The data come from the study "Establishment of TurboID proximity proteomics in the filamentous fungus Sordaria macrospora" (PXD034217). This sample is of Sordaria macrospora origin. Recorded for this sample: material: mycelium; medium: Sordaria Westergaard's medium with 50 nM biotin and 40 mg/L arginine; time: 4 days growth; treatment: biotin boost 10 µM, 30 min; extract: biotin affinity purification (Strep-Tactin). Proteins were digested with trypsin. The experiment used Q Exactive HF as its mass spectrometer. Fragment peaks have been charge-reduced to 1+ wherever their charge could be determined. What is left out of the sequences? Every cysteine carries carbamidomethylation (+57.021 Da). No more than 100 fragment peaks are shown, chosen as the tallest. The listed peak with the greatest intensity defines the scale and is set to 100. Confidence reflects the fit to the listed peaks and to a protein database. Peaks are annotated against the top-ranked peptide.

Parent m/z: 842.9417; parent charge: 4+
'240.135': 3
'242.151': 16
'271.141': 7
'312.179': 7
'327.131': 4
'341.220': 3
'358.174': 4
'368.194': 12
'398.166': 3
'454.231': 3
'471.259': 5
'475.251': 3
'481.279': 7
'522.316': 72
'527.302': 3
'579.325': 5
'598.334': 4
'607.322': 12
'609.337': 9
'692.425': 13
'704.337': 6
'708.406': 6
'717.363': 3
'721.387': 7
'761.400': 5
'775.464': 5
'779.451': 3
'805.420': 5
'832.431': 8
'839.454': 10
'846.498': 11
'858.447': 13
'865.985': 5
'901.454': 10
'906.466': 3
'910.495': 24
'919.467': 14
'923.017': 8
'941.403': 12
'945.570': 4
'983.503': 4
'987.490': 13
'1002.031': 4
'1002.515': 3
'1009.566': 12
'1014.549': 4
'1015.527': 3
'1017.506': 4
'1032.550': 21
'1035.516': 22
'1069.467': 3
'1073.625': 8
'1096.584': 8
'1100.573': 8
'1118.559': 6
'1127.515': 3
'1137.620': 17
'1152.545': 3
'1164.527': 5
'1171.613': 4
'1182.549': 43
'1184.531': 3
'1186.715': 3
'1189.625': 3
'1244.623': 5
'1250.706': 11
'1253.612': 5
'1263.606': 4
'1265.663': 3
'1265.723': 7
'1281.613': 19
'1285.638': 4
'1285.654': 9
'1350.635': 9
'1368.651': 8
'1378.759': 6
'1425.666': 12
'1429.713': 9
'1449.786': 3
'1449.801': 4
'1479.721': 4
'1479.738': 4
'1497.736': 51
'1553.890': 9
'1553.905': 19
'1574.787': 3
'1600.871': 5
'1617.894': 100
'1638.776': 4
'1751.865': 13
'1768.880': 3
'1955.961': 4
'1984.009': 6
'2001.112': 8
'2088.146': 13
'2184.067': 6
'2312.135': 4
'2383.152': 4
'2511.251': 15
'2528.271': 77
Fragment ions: 240.135 internal PAA, 242.151 b2+, 271.141 internal GVN, 312.179 y2+, 341.220 b3+, 358.174 internal SGVN, 368.194 internal PAAQ, 481.279 internal PAAQL, 522.316 y4+, 579.325 a5+, 607.322 b5+, 609.337 internal PAAQLQ, 692.425 y6+, 704.337 b13-H2O++, 775.464 y7-CH4SO+, 805.420 b7+, 839.454 y7+, 846.498 y8-CH4SO+, 865.985 y16++, 906.466 b8+, 910.495 y8+, 923.017 y17++, 945.570 y9-CH4SO+, 987.490 b19-NH3++, 1009.566 y9+, 1017.506 b9-H2O+, 1035.516 b9+, 1073.625 y10-CH4SO+, 1137.620 y10+, 1164.527 b10-H2O+, 1171.613 b22-H2O++, 1182.549 b10+, 1186.715 y11-CH4SO+, 1250.706 y11+, 1263.606 b11-H2O+, 1265.663 b24++, 1281.613 b11+, 1350.635 b12-H2O+, 1368.651 b12+, 1378.759 y12+, 1425.666 b13+, 1449.801 y13+, 1553.890 y15-CH4SO+, 1574.787 b15-CH4SO+, 1600.871 y15-NH3+, 1617.894 y15+, 1638.776 b15+, 1751.865 b16+, 2001.112 y19+, 2088.146 y20+
Proposed peptides:
1) LQVEHPTTEM(+15.99)VSGVNLPAAQLQVAM(+15.99)GIPLHR	99%
Modified residues: oxidation on M10 and oxidation on M25; Chemical formula: C146H242N42O45S2; Calculated mass: 3367.7381 Da; Intensity explained: 59%; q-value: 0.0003; Protein: Biotin carboxylase (SMACR_09567, A0A8S8ZG96); Residues: 376-406